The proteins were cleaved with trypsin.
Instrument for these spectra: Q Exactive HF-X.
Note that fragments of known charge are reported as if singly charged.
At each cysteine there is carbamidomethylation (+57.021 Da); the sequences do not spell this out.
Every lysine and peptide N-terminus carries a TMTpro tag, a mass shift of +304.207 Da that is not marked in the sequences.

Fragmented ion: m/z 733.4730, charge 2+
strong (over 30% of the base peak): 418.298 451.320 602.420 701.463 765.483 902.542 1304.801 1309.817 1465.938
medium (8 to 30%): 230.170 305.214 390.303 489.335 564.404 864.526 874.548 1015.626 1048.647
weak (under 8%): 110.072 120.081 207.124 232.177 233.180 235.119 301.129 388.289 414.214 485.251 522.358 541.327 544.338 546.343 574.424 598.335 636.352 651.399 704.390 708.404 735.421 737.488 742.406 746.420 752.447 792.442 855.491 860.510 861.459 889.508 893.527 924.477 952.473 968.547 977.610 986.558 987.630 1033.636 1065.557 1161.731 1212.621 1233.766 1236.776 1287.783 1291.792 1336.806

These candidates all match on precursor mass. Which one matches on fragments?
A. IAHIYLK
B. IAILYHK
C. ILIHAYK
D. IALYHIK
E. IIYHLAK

Final answer: D, IALYHIK. Series b and y, matched ions: 8 for A, 8 for B, 4 for C, 12 for D and 5 for E.

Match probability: 99%
Peak identities: [(110.072, "immonium H"), (301.129, "YH internal"), (305.214, "intact tag"), (390.303, "a1"), (414.214, "LYH internal"), (418.298, "b1"), (451.320, "y1"), (485.251, "ALYH internal"), (489.335, "b2"), (564.404, "y2"), (574.424, "a3"), (602.420, "b3"), (701.463, "y3"), (737.488, "a4"), (765.483, "b4"), (864.526, "y4"), (874.548, "a5"), (902.542, "b5"), (977.610, "y5"), (987.630, "a6"), (1015.626, "b6"), (1048.647, "y6"), (1465.938, "parent")]